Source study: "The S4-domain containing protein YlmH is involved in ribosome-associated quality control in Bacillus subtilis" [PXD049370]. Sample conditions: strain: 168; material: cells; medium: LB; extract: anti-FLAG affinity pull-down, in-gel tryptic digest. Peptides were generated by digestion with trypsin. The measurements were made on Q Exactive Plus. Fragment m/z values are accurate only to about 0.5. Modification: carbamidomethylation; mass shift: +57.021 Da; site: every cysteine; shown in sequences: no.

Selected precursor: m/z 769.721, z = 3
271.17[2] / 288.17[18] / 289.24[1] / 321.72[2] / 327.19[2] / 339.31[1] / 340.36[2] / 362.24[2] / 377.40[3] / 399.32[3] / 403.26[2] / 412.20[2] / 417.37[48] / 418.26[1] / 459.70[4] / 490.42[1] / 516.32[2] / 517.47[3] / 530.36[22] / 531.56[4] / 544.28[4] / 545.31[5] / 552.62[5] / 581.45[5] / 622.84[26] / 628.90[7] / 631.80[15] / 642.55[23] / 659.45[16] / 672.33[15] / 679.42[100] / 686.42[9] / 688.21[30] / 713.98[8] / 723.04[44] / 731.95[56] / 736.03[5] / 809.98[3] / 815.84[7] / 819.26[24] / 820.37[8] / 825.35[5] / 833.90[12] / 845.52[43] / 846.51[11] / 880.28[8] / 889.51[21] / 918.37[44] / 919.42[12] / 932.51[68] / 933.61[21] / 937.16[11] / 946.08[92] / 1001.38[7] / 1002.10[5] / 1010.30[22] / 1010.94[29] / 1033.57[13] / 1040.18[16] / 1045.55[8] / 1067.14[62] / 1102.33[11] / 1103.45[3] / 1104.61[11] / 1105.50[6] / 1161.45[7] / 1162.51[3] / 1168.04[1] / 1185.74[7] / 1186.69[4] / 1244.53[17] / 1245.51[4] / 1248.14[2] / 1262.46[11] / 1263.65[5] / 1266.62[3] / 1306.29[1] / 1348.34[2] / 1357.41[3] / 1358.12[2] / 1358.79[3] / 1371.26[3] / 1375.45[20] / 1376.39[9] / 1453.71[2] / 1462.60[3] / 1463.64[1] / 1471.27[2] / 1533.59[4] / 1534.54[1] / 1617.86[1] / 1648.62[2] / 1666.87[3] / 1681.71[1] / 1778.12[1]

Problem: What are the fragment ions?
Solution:
271.17	y2-17
288.17	y2
399.32	y3-18
417.37	y3
418.26	y3+i
516.32	a5
530.36	y4
531.56	y4+i
544.28	b5
581.45	b11^2
622.84	b12-18^2
628.90	y12-18^2
631.80	b12^2
659.45	y5
672.33	b6
679.42	b13-18^2
686.42	y13-18^2
688.21	b13^2
723.04	b14-18^2
731.95	b14^2
736.03	y14-18^2
819.26	b7
820.37	b7+i
845.52	y7
846.51	y7+i
880.28	b17-18^2
889.51	b17^2
918.37	b8
919.42	b8+i
932.51	y8
933.61	y8+i
937.16	b18-18^2
946.08	b18^2
1010.94	b19^2
1033.57	b9
1040.18	y19-18^2
1045.55	y9
1067.14	b20^2
1104.61	b10
1161.45	b11
1162.51	b11+i
1244.53	b12-18
1245.51	b12-18+i
1262.46	b12
1263.65	b12+i
1375.45	b13
1376.39	b13+i
1462.60	b14
1463.64	b14+i
1533.59	b15
1534.54	b15+i

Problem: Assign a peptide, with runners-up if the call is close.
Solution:
- PIEGFQFVDAGTLSADELELR [high, 99%]

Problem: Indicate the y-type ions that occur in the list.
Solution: y2, y3, y4, y5, y7, y8 and y9.